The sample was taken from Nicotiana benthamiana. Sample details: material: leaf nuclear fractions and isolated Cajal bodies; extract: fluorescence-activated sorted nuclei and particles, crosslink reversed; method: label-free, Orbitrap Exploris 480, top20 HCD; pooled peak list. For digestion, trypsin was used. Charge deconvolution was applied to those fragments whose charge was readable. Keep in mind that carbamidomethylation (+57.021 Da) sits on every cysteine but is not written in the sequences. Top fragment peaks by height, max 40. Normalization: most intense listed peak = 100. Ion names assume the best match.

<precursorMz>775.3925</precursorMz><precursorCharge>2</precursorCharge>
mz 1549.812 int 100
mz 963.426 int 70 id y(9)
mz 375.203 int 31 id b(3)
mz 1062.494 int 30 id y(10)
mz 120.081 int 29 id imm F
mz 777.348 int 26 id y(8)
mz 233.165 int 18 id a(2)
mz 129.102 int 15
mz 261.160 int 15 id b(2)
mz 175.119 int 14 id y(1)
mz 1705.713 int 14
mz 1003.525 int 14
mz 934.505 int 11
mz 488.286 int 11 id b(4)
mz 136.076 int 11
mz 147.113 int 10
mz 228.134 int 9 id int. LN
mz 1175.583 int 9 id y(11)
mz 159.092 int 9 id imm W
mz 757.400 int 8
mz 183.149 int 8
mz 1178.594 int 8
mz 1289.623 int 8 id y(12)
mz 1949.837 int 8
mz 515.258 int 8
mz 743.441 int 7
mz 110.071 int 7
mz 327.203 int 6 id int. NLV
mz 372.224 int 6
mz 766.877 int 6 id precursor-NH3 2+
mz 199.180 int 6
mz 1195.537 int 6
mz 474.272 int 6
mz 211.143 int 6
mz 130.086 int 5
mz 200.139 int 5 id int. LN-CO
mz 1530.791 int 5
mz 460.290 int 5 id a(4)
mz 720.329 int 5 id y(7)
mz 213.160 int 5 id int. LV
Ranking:
#1 FLNLVWGNDSSAAR	99%
Calculated monoisotopic mass: 1548.7685 Da; Precursor mass error: +1.3 ppm; Share of listed intensity explained: 54%; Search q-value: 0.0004; Source protein: Protein RTF1 homolog isoform X2 (LOC107766625, A0A1S3XLV7); Observed mass: 1548.770 Da; Residues whose order the peaks leave open: F1-L2, N8-A13